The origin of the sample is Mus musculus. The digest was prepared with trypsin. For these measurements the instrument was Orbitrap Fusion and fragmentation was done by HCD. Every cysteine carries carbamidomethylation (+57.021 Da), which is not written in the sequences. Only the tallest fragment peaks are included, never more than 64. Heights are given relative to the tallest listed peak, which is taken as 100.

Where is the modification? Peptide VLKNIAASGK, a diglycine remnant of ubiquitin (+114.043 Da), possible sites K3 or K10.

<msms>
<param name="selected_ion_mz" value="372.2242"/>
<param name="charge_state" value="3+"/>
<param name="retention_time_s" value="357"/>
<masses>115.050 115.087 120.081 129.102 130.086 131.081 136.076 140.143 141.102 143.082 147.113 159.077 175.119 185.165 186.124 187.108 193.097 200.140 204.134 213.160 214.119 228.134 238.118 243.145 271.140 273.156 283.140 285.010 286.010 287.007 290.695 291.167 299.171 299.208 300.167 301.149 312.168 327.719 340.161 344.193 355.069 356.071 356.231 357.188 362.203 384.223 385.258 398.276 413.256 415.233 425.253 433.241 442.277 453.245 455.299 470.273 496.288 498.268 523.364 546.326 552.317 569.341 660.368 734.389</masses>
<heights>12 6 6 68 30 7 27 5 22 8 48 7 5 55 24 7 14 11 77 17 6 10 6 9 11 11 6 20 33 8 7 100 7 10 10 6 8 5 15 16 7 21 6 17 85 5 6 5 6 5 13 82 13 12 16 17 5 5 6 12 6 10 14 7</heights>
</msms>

What is seen for y3 at 291.167, y4 at 362.203 and y5 at 433.241 fits K3 and does not fit K10. K3 is the modified position, so the peptide reads VLK(gg)NIAASGK.

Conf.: 0.99
Marked peaks:
115.087  int. AA-CO
129.102  y1-H2O
130.086  y1-NH3
131.081  int. AS-CO
143.082  int. AA
147.113  y1
159.077  int. AS
185.165  a2
186.124  y2-H2O
187.108  y2-NH3
200.140  int. NI-CO
204.134  y2
213.160  b2
228.134  int. NI
273.156  y3-H2O
291.167  y3
299.171  int. NIA
344.193  y4-H2O
356.231  int. LK(gg)
357.188  int. K(gg)N
362.203  y4
415.233  y5-H2O
433.241  y5
455.299  b3
470.273  int. LK(gg)N
546.326  y6
552.317  b4-NH3
569.341  b4
660.368  y7